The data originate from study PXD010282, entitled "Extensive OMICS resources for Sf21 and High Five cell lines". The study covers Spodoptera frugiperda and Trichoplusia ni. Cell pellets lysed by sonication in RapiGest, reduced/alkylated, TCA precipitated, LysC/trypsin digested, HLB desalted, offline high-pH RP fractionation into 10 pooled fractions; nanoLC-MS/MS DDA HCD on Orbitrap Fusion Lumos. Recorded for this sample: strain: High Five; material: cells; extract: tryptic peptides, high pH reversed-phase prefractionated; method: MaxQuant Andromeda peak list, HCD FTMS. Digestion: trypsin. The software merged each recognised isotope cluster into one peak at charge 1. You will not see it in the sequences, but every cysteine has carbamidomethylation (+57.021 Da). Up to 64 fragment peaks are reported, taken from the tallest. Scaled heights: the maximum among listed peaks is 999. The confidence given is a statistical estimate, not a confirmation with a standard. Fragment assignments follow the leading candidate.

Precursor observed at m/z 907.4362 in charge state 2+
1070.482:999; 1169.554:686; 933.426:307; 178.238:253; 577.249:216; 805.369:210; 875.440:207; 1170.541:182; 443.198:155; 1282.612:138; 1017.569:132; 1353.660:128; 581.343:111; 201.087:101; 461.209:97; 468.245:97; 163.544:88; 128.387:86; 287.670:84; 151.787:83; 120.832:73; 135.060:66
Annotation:
| m/z | ion |
|---|---|
| 577.249 | y4 |
| 805.369 | y6 +LD |
| 933.426 | y7 +Q |
| 1070.482 | y8 +H |
| 1169.554 | y9 +V |
| 1282.612 | y10 +I |
| 1353.660 | y11 +A |
| 201.087 | b2 +EA |
| 461.209 | b4 +IM[Oxidation] |
| 443.198 | b4-H2O |
| 468.245 | b5-CH4SO |
| 875.440 | precursor-CH4SO^2 |
Sequence: EAIM[Oxidation]AIVHQLDNQCR (confidence 0.99)
PTMs: oxidation on M4 | Formula: C74H124N24O25S2 | Theoretical neutral mass: 1812.8611 Da | Precursor error: -1.8 ppm | Explained intensity: 74% | Cleavages seen: 8 of 14